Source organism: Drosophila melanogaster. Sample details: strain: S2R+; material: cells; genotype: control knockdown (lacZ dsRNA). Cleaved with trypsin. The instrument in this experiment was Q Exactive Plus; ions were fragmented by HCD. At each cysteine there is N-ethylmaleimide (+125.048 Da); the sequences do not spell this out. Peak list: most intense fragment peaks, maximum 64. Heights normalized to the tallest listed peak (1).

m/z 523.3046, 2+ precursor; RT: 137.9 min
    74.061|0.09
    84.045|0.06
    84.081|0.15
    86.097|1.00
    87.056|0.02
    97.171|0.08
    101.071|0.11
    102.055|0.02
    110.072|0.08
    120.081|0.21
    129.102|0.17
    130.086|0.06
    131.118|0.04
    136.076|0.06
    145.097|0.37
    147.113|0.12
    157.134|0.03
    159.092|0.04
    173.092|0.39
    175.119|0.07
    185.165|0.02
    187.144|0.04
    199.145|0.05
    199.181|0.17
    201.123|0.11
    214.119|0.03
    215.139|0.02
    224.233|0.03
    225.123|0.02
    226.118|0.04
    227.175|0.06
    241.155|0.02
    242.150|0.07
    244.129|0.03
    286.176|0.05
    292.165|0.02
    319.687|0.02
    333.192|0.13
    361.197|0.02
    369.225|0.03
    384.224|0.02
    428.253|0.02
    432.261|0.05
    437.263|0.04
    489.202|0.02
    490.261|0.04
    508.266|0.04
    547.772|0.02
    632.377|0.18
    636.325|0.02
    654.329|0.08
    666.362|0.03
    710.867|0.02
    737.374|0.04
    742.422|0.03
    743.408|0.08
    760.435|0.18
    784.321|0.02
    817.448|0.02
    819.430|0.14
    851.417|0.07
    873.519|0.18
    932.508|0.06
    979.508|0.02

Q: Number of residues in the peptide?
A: The peptide has 9 residues.

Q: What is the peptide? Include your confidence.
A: TALQSLVWK
Probability correct: 0.99

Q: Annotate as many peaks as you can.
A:
a1	74.061
imm Q-NH3	84.045
imm K-NH3	84.081
imm L/I	86.097
imm Q	101.071
y1-H2O	129.102
y1-NH3	130.086
a2	145.097
y1	147.113
imm W	159.092
b2	173.092
int. SL	201.123
int. LQ	242.150
b3	286.176
y2	333.192
int. QSLV	428.253
y3	432.261
y7++	437.263
y5	632.377
y6-H2O	742.422
y6-NH3	743.408
y6	760.435
y7	873.519